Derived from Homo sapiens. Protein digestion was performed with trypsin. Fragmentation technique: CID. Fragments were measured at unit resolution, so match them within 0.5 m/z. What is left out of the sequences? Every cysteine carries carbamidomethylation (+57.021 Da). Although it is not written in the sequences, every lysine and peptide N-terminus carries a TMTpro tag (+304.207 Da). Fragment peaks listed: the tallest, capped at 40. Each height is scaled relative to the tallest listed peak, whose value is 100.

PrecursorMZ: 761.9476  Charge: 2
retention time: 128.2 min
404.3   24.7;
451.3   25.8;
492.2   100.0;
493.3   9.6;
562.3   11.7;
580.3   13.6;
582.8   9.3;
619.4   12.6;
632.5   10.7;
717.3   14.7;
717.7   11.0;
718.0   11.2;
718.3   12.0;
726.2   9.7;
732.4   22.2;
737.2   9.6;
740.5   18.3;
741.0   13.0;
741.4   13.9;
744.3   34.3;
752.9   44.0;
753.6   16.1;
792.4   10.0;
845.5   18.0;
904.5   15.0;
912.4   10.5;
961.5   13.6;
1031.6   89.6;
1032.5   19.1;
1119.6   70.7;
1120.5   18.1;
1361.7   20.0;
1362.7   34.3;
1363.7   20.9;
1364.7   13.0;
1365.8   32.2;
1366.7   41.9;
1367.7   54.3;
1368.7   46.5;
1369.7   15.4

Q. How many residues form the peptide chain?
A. Length: 12 residues.

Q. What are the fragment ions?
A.
  404.3 b(1)
  492.2 y(4)
  493.3 y(4) 13C
  562.3 b(3)
  619.4 b(4)
  732.4 b(5)
  752.9 p-H2O++
  845.5 b(6)
  904.5 y(8)
  961.5 y(9)
  1031.6 b(8)
  1032.5 b(8) 13C
  1119.6 y(11)
  1120.5 y(11) 13C

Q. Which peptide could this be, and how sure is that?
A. VGTGLLADFLGR
Estimated confidence: very high, 99%

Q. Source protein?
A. Transcription factor Gibbin (AHDC1, Q5TGY3), residues 1483 to 1494.

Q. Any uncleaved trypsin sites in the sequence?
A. Missed sites: 0.

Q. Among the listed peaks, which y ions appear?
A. y4, y8, y9 and y11.